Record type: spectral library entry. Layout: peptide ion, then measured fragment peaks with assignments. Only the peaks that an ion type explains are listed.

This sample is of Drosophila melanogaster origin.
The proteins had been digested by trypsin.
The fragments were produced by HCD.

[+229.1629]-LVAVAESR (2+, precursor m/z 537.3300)
230.17 100.0 <tag ion> | 262.15 80.0 <y2> | 175.12 63.5 <y1> | 513.36 61.7 <b3> | 612.43 41.9 <b4> | 343.25 40.8 <b1> | 442.32 32.2 <b2> | 158.09 31.9 <y1-NH3> | 683.47 30.6 <b5> | 731.41 29.3 <y7>
315.26 22.7 <a1> | 245.12 21.6 <y2-NH3> | 632.34 18.6 <y6> | 812.51 15.9 <b6> | 112.09 14.8 <R-NH3 immonium> | 171.11 13.9 <internal-VA> | 201.09 12.7 <internal-AE> | 143.12 8.5 <internal-VA-CO> | 528.33 7.5 <p-H2O^2> | 462.23 6.6 <y4>
270.18 6.6 <internal-VAV> | 445.21 6.2 <y4-NH3> | 561.30 5.9 <y5> | 414.33 5.5 <a2> | 584.44 5.1 <a4> | 242.15 4.9 <internal-AVA> | 173.09 4.4 <internal-AE-CO>
ID confidence: 0.99

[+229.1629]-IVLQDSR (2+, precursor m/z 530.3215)
262.15 100.0 <y2> | 230.17 77.2 <tag ion> | 175.12 33.9 <y1> | 343.25 33.1 <b1> | 442.32 28.2 <b2> | 315.26 23.0 <a1> | 158.09 22.0 <y1-NH3> | 555.41 14.5 <b3> | 245.12 14.3 <y2-NH3> | 112.09 8.8 <R-NH3 immonium>
101.07 7.8 <Q immonium> | 798.49 6.3 <b5> | 414.33 5.3 <a2> | 717.39 5.1 <y6> | 244.14 5.1 <y2-H2O> | 242.15 4.6 <internal-LQ> | 244.09 4.0 <internal-QD> | 357.18 3.6 <internal-LQD> | 360.15 3.4 <y3-NH3> | 488.21 3.4 <y4-NH3>
618.32 3.1 <y5>
ID confidence: 0.99

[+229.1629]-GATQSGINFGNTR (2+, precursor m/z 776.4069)
731.39 100.0 <b6> | 230.17 73.0 <tag ion> | 175.12 52.5 <y1> | 958.52 52.2 <b8> | 358.23 41.6 <b2> | 287.19 40.9 <b1> | 587.34 40.7 <b4> | 844.47 37.7 <b7> | 965.48 35.8 <y9> | 330.23 34.5 <a2>
459.28 32.7 <b3> | 120.08 31.6 <F immonium> | 816.48 29.5 <a7> | 674.37 27.4 <b5> | 1194.59 26.6 <y11> | 878.45 23.8 <y8> | 1265.63 23.3 <y12> | 259.14 20.9 <y2-NH3> | 767.40 20.7 <p-H2O^2> | 1093.54 19.8 <y10>
691.32 18.8 <y6-NH3> | 373.18 18.4 <y3-NH3> | 708.34 17.1 <y6> | 431.28 15.1 <a3> | 559.34 15.0 <a4> | 594.30 14.9 <y5> | 158.09 13.4 <y1-NH3> | 1105.59 13.2 <b9> | 447.23 12.9 <y4> | 259.20 12.2 <a1>
112.09 11.4 <R-NH3 immonium> | 577.27 11.2 <y5-NH3> | 713.38 10.9 <b6-H2O> | 1077.60 10.8 <a9> | 930.52 10.7 <a8> | 262.12 10.6 <internal-NF> | 276.17 10.4 <y2> | 1162.61 9.8 <b10> | 234.12 9.4 <internal-NF-CO> | 1076.51 9.3 <y10-NH3>
821.43 8.8 <y7> | 319.14 8.6 <internal-NFG> | 430.21 8.6 <y4-NH3> | 1276.65 7.3 <b11> | 646.37 6.8 <a5>
ID confidence: 0.99

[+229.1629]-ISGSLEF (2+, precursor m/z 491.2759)
120.08 100.0 <F immonium> | 574.34 64.7 <b4> | 166.09 39.4 <y1> | 230.17 33.6 <tag ion> | 546.35 33.2 <a4> | 659.43 20.4 <a5> | 487.31 18.2 <b3> | 556.33 17.2 <b4-H2O> | 343.25 14.8 <b1> | 687.42 12.6 <b5>
277.12 12.5 <y2-H2O> | 315.26 10.9 <a1> | 430.29 8.5 <b2> | 788.48 5.2 <a6> | 816.47 4.4 <b6>
ID confidence: 0.99

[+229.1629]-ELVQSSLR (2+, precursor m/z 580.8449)
175.12 100.0 <y1> | 472.30 73.1 <b2> | 230.17 67.0 <tag ion> | 359.21 55.4 <b1> | 571.37 52.2 <b3> | 158.09 35.7 <y1-NH3> | 331.22 31.7 <a1> | 173.13 23.9 <internal-SL-CO> | 699.42 22.8 <b4> | 444.30 22.4 <a2>
786.46 18.5 <b5> | 802.48 17.0 <y7> | 228.13 16.5 <internal-VQ> | 271.18 15.4 <y2-NH3> | 101.07 14.3 <Q immonium> | 543.37 12.6 <a3> | 198.09 11.9 <internal-QS-H2O> | 689.39 11.8 <y6> | 112.09 11.2 <R-NH3 immonium> | 201.12 9.9 <internal-SL>
216.10 8.8 <internal-QS> | 375.24 8.6 <y3> | 358.21 8.3 <y3-NH3> | 288.20 8.1 <y2> | 102.06 8.0 <E immonium> | 462.27 7.7 <y4> | 768.45 6.7 <b5-H2O> | 315.17 6.6 <internal-VQS> | 445.24 5.9 <y4-NH3> | 855.48 5.8 <b6-H2O>
671.43 5.7 <a4> | 573.30 5.5 <y5-NH3> | 341.22 5.1 <internal-LVQ>
ID confidence: 0.99

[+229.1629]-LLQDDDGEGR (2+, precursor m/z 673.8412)
230.17 100.0 <tag ion> | 418.20 66.1 <y4> | 232.14 45.5 <y2> | 175.12 39.2 <y1> | 343.25 38.5 <b1> | 158.09 35.4 <y1-NH3> | 215.11 23.5 <y2-NH3> | 315.26 22.5 <a1> | 533.23 13.4 <y5> | 456.34 12.3 <b2>
648.26 12.0 <y6> | 102.06 9.1 <E immonium> | 699.43 8.6 <b4> | 159.08 8.1 <internal-GE-CO> | 187.07 6.8 <internal-GE> | 112.09 6.5 <R-NH3 immonium> | 401.18 6.4 <y4-NH3> | 516.20 5.6 <y5-NH3> | 244.09 5.0 <internal-QD> | 242.15 4.9 <internal-LQ>
ID confidence: 0.99